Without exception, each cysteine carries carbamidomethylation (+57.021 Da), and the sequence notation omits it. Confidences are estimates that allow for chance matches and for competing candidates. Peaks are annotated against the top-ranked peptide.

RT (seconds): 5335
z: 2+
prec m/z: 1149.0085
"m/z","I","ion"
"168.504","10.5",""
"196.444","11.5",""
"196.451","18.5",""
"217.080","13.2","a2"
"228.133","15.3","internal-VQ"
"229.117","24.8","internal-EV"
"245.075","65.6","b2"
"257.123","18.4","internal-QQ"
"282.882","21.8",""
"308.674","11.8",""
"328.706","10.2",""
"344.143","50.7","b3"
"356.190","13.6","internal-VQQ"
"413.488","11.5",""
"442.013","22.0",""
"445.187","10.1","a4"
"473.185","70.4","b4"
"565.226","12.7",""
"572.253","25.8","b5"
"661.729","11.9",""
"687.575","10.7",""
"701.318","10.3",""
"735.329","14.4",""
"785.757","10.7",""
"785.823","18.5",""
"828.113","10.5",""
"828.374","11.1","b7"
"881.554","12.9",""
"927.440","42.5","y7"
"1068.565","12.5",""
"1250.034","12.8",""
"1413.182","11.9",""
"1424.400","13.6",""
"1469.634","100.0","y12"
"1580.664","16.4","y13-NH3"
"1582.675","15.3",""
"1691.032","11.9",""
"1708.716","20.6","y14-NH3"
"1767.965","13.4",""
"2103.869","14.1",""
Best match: DEVEVQQPDESNPYEEVYK
ID confidence: 0.90
PTMs: none; Chemical formula: C99H145N23O40; Calculated mass: 2296.0019 Da; Precursor mass error: +0.2 ppm; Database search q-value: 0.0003; Protein's organism: Sparus aurata; Neutral mass: 2296.002 Da; Stretches of unproven order: D1-E2, P8-N12, P13-K19

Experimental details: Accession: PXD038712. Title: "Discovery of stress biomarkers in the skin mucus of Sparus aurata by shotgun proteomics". The sample under study is from Sparus aurata. Sample conditions: material: skin mucus; treatment: repeated net-handling. The protease used was trypsin. MS/MS acquired on Q Exactive.